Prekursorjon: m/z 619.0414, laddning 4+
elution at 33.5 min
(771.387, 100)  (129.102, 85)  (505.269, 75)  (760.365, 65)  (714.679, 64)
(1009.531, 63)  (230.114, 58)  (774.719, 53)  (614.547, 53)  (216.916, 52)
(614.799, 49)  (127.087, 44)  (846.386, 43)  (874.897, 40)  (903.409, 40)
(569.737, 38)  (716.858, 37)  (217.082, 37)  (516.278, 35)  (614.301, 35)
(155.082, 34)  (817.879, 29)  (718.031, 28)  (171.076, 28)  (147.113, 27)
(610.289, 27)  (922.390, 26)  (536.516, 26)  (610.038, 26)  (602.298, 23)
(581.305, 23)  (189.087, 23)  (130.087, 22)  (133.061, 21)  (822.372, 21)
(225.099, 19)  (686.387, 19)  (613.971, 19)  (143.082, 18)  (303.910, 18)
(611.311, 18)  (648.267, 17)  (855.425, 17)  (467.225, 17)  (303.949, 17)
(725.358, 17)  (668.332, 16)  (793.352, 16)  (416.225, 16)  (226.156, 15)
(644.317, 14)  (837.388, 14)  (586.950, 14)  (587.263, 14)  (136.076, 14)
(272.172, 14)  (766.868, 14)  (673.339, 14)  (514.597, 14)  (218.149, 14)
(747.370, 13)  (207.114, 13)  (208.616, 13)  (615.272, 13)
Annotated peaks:
127.087,a(2)
129.102,y(1)-H2O
130.087,y(1)-NH3
147.113,y(1)
155.082,b(2)
218.149,y(2)
581.305,b(7)
614.547,precursor-H2O^4
614.799,precursor-H2O^4 iso1
668.332,b(8)
673.339,y(12)^2
716.858,y(13)^2
725.358,b(9)
760.365,y(14)^2
817.879,y(15)^2
822.372,b(11)-NH3
837.388,y(16)-H2O^2
846.386,y(16)^2
874.897,y(17)^2
903.409,y(18)^2
Peptide call: GPKPGSGSGGGDSSEREGPEETSLAK (highly likely, 90%)
Elemental formula: C99H161N31O43
Calculated monoisotopic mass: 2472.1365 Da
Protein match: Protein FAM83H (Fam83h, Q148V8)
Precursor neutral mass: 2472.136 Da
Order not shown by the fragments: G1-P2, K3-G7, E15-L24

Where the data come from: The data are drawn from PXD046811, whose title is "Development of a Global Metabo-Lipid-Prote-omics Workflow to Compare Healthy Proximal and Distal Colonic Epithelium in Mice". The material is from Mus musculus. Sample conditions: genotype: wild type; health: healthy. Peptides were produced with trypsin as the protease. Fragmentation: HCD; instrument: Q Exactive HF-X.